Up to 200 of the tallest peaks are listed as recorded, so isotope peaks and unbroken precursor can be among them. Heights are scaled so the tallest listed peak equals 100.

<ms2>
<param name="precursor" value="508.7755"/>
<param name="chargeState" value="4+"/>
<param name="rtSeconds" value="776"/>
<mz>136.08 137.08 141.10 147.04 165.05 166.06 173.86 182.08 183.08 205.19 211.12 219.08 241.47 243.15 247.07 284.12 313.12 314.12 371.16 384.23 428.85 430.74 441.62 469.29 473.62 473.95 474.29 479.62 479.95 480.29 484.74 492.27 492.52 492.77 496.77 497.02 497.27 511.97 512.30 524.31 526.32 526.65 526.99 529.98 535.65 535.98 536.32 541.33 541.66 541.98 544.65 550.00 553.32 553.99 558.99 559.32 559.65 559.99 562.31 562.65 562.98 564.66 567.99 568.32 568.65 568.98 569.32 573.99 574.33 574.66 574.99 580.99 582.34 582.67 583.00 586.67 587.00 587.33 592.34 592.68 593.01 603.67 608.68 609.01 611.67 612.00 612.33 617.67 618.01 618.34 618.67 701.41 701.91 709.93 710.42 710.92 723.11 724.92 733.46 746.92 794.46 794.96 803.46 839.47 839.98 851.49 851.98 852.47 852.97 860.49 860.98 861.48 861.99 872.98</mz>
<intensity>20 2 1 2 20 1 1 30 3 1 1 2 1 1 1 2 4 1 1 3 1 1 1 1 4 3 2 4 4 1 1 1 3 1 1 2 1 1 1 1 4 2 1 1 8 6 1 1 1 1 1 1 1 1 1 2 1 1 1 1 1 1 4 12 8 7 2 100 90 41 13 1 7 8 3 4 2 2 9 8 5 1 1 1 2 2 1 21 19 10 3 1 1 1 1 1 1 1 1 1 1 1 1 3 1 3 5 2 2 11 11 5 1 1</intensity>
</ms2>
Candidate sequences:
#1 ARTRPKARKQGVSPADMY - high, 90%
Precursor mass error: -3.3 ppm
Matched intensity: 71%
Bonds covered: 7 of 17
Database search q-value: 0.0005
Source protein: ADAMTS-like protein 2 (Adamtsl2, Q7TSK7)
Termini: one end was not made by the enzyme
Order taken from the database: A1-R4, P5-R8, K9-S13
Fragment ions:
136.08  imm Y
137.08  imm Y M+1
182.08  y1
183.08  y1 M+1
211.12  b2-NH3
219.08  DM-CO internal
243.15  b4^2
247.07  DM internal
284.12  PAD internal
313.12  y2
314.12  y2 M+1
371.16  SPAD internal
469.29  b8^2
479.62  b13^3
479.95  b13^3 M+1
480.29  b13^3 M+2
511.97  b14^3
535.65  b15^3
535.98  b15^3 M+1
536.32  b15^3 M+2
573.99  b16^3
574.33  b16^3 M+1
574.66  b16^3 M+2
574.99  b16^3 M+3
617.67  b17^3
618.01  b17^3 M+1
618.34  b17^3 M+2
618.67  b17^3 M+3
709.93  b13-H2O^2
710.42  b13-NH3^2
710.92  b13-NH3^2 M+1
794.46  b15-NH3^2
794.96  b15-NH3^2 M+1
851.49  b16-H2O^2
851.98  b16-NH3^2
860.49  b16^2
860.98  b16^2 M+1
861.48  b16^2 M+2
861.99  b16^2 M+3

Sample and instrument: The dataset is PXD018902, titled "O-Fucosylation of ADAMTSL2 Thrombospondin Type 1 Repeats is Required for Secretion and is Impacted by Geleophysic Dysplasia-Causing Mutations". Origin (species): Mus musculus. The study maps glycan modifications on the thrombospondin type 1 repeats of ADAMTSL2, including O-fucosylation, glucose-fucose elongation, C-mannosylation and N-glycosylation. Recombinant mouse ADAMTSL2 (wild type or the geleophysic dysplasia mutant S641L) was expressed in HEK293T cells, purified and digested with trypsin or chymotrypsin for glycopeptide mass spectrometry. The protease here was chymotrypsin. Data were collected with HCD fragmentation on Q Exactive.